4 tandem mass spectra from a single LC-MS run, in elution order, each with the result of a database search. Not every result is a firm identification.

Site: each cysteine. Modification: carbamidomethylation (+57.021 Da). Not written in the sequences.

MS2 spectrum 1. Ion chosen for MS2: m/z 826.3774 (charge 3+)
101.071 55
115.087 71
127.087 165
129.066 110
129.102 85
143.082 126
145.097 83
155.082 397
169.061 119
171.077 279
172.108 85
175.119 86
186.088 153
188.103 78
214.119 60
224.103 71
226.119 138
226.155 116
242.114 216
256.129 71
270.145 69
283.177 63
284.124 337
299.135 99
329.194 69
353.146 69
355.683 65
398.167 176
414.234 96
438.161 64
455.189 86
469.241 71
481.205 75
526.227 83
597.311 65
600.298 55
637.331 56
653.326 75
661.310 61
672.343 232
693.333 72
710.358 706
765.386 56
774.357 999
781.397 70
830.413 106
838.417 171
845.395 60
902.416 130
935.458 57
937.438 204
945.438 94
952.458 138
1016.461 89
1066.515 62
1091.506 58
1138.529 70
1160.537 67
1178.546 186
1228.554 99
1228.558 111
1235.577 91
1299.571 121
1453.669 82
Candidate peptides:
1. GDAGPAGPKGEPGSPGENGAP[Oxidation]GQM[Oxidation]GPR | low
Fragment ions: {"774.357": "y7", "710.358": "y7-CH4SO", "284.124": "internal GEP", "242.114": "internal PGS", "937.438": "b11", "1178.546": "b14", "398.167": "b5", "838.417": "y9-CH4SO", "952.458": "y10-CH4SO", "226.119": "internal AGP", "902.416": "y9", "1299.571": "y13", "299.135": "internal P[Oxidation]GQ", "1235.577": "y13-CH4SO", "1016.461": "y10", "455.189": "internal PGENG", "175.119": "y1", "526.227": "b7", "224.103": "internal PGS-H2O", "781.397": "y8-CH4SO", "1138.529": "y12-CH4SO", "329.194": "y3", "1160.537": "b14-H2O", "597.311": "y6-CH4SO", "283.177": "internal GPK", "661.310": "y6", "845.395": "y8", "1091.506": "b13", "101.071": "immonium Q"}

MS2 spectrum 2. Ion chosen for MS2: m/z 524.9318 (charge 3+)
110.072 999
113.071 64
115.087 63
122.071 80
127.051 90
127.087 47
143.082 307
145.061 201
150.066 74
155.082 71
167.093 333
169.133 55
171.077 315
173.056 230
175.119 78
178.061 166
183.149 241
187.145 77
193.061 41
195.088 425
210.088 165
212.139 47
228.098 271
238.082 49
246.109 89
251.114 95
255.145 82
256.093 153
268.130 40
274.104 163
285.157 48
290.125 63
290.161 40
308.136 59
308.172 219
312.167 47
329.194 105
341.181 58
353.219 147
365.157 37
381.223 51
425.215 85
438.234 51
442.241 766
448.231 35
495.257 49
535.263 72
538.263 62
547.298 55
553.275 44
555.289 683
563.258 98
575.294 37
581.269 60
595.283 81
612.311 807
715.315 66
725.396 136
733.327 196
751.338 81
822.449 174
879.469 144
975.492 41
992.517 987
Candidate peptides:
1. DGTLGHP[Oxidation]GPIGP[Oxidation]P[Oxidation]GPR | medium
Fragment ions: {"110.072": "immonium H", "992.517": "y10", "612.311": "y6", "442.241": "y4", "555.289": "y5", "195.088": "internal GH", "167.093": "internal GH-CO", "171.077": "internal P[Oxidation]G", "143.082": "internal P[Oxidation]G-CO", "173.056": "b2", "308.172": "internal LGH", "145.061": "a2", "733.327": "b8-H2O", "822.449": "y8", "274.104": "b3", "256.093": "b3-H2O", "879.469": "y9", "725.396": "y7", "329.194": "y3", "563.258": "b6-H2O", "251.114": "internal HP[Oxidation]", "246.109": "a3", "425.215": "y4-NH3", "255.145": "y2-NH3", "751.338": "b8", "595.283": "y6-NH3", "175.119": "y1", "155.082": "internal GP", "538.263": "y5-NH3", "581.269": "b6", "308.136": "internal GHP[Oxidation]", "438.234": "internal P[Oxidation]GPIG", "127.087": "internal GP-CO", "312.167": "y3-NH3", "553.275": "a6", "975.492": "y10-NH3", "268.130": "internal P[Oxidation]GP", "365.157": "internal GHP[Oxidation]G"}

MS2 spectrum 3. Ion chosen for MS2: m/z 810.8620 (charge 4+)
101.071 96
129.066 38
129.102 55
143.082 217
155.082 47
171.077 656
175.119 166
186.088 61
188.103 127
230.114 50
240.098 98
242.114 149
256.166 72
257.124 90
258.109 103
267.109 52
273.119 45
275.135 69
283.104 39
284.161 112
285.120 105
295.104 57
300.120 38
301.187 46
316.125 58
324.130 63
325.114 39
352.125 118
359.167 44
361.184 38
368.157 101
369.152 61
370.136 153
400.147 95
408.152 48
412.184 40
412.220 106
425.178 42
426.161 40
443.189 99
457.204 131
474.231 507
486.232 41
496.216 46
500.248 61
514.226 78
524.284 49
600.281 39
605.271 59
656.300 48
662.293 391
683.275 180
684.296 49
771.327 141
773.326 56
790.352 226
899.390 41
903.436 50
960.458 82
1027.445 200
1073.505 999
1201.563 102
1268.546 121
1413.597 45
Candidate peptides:
1. GSNGAP[Oxidation]GNDGAKGDAGAP[Oxidation]GAP[Oxidation]GSQGAP[Oxidation]GLQGMP[Oxidation]GER | very low
Fragment ions: {"1073.505": "y10", "171.077": "internal P[Oxidation]G", "474.231": "y4", "662.293": "y6", "790.352": "y7", "143.082": "internal P[Oxidation]G-CO", "175.119": "y1", "370.136": "b5-NH3", "242.114": "internal GAP[Oxidation]", "457.204": "y4-NH3", "284.161": "internal P[Oxidation]GL", "412.220": "internal P[Oxidation]GLQ", "285.120": "internal P[Oxidation]GN", "258.109": "internal P[Oxidation]GS", "1201.563": "y12", "443.189": "internal P[Oxidation]GSQG", "240.098": "internal P[Oxidation]GS-H2O", "101.071": "immonium Q", "400.147": "internal P[Oxidation]GND", "257.124": "internal QGA", "960.458": "y9", "514.226": "internal P[Oxidation]GSQGA", "186.088": "internal QG", "369.152": "b5-H2O", "605.271": "y5", "316.125": "b4", "773.326": "y7-NH3", "903.436": "y8", "1413.597": "b17", "273.119": "internal GSQ", "412.184": "internal P[Oxidation]GAP[Oxidation]G", "600.281": "internal P[Oxidation]GLQGM", "361.184": "y3", "300.120": "internal P[Oxidation]GE", "129.066": "internal GA"}

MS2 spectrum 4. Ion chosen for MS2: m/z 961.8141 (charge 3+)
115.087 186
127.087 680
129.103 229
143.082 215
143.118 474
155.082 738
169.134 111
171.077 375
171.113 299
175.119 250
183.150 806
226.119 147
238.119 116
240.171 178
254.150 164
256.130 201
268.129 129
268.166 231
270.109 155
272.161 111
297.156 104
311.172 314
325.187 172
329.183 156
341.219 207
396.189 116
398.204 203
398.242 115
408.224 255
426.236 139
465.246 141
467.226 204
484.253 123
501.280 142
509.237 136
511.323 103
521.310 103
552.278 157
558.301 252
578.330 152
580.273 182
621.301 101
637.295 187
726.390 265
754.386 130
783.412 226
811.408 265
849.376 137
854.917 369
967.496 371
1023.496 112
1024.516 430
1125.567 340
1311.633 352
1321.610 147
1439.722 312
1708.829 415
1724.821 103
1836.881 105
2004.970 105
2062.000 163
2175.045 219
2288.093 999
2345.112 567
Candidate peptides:
1. GLTGPIGP[Oxidation]P[Oxidation]GPAGAPGDKGETGPSGPAGPTGAR | medium
2. GLTGPIGPP[Oxidation]GP[Oxidation]AGAPGDKGETGPSGPAGPTGAR | very low
Fragment ions (top candidate): {"2288.093": "y26", "155.082": "internal GP", "127.087": "internal GP-CO", "2345.112": "y27", "143.118": "a2", "1024.516": "y12", "1708.829": "y19", "171.077": "internal GP[Oxidation]", "967.496": "y11", "854.917": "y19^2", "1311.633": "y15", "1125.567": "y13", "311.172": "b4-H2O", "1439.722": "y16", "171.113": "b2", "726.390": "y8", "408.224": "b5-H2O", "558.301": "y6", "175.119": "y1", "268.166": "internal GPI", "783.412": "y9", "2175.045": "y25", "143.082": "internal GP[Oxidation]-CO", "467.226": "internal P[Oxidation]GPAGA", "398.204": "internal PGDK", "256.130": "internal TGP", "325.187": "internal GPIG", "254.150": "b3-H2O", "2062.000": "y24", "329.183": "b4", "270.109": "internal PGD", "578.330": "b7-H2O", "226.119": "internal GPA", "501.280": "y5", "426.236": "b5", "509.237": "internal P[Oxidation]P[Oxidation]GPAG", "268.129": "internal P[Oxidation]GP", "484.253": "y11^2", "238.119": "internal TGP-H2O", "396.189": "internal P[Oxidation]GPAG", "398.242": "a5", "272.161": "b3", "1836.881": "y21", "2004.970": "y23", "297.156": "internal PAGA", "521.310": "b6-H2O"}

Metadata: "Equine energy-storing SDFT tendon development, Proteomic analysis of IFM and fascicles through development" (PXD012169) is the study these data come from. Organism(s): Equus caballus. The peptides result from digestion with trypsin. Measured on Q Exactive.